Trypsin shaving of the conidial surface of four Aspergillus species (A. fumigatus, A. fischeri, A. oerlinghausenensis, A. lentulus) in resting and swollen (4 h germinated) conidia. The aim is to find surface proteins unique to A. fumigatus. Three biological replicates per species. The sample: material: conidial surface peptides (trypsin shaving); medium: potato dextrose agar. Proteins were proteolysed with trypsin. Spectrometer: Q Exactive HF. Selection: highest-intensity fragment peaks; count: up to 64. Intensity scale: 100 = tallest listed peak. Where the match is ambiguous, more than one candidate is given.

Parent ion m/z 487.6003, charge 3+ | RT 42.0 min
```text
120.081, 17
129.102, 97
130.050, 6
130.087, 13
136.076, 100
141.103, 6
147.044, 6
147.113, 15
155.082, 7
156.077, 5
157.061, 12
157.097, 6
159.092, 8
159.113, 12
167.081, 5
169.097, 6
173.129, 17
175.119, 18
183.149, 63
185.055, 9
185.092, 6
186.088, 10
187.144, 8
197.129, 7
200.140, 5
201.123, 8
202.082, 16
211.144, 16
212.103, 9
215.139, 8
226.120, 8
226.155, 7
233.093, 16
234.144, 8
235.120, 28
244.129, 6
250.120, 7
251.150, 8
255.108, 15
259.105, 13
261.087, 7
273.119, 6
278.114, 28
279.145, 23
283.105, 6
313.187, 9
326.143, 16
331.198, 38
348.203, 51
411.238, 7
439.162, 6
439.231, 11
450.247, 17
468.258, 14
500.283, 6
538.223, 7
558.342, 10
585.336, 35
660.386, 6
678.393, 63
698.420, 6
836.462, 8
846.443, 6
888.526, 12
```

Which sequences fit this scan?
SNGQSVPIPIHPSK, firm

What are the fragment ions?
{"y1-H2O": 129.102, "y6": 678.393, "internal PIH": 348.203, "y3": 331.198, "y4-H2O": 450.247, "b2": 202.082, "y1": 147.113, "internal GQS-H2O": 255.108, "y4": 468.258, "y1-NH3": 130.087, "b3": 259.105, "y8": 888.526, "internal PIPIH": 558.342, "y3-H2O": 313.187, "b2-NH3": 185.055, "y2": 234.144, "y4-NH3++": 226.120, "internal GQS": 273.119, "y6-H2O": 660.386, "y3-H2O++": 157.097}

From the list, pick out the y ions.
y1, y2, y3, y4, y6 and y8.

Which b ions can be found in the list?
b2 and b3.

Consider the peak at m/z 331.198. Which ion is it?
Peak at m/z 331.198, assigned y3: the last 3 residues (PSK), charge 1+.